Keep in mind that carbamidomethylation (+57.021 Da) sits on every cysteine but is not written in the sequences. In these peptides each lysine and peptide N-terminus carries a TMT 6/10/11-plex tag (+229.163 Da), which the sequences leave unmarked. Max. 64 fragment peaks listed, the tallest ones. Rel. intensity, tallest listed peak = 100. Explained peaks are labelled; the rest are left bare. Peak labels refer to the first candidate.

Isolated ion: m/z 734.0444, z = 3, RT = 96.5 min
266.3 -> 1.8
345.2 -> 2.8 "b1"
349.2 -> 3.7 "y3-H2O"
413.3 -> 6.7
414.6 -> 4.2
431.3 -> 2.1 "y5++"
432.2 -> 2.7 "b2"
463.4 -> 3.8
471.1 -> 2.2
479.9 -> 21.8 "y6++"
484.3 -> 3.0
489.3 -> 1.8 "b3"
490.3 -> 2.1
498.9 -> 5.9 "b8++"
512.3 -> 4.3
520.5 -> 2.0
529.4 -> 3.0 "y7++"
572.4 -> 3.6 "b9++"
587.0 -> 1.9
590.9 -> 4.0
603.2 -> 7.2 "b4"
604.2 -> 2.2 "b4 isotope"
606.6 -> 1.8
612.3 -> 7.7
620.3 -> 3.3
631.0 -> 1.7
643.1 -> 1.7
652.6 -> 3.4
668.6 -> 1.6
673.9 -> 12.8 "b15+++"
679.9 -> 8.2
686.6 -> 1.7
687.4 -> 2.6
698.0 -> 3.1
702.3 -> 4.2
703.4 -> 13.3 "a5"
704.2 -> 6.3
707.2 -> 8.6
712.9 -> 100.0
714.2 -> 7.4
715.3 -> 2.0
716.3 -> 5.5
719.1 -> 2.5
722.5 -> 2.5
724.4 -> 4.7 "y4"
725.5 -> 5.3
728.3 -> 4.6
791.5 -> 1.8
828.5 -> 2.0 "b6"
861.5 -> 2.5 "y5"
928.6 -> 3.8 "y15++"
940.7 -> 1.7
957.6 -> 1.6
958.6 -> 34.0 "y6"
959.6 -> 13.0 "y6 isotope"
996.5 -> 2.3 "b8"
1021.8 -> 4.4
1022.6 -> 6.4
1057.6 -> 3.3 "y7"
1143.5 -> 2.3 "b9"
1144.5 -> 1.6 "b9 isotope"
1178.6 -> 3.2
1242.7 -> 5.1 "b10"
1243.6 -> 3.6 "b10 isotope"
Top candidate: DSGNQPPAM(ox)VPHKGQY
Assignment confidence: 99%
PTMs: oxidation on M9 | Molecular formula: C90[13C]8H152N24[15N]2O29S | Calculated monoisotopic mass: 2199.1148 Da | Precursor error: -1.6 ppm | Explained intensity: 40% | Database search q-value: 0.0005 | Cleavage: one end was not made by the enzyme | Stretches of unproven order: Q5-P6, P7-A8, K13-Q15

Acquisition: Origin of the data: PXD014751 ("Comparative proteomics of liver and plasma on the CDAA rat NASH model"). The specimen is from Rattus norvegicus. The sample: strain: Han Wistar (RjHan:WI); time: 12 weeks on diet; diet: CDAA and CSAA animals mixed in one TMT plex. Digestion enzyme: trypsin. The instrument was Orbitrap Fusion Lumos, and the fragmentation method was CID. Fragments were measured at unit resolution, so match them within 0.5 m/z.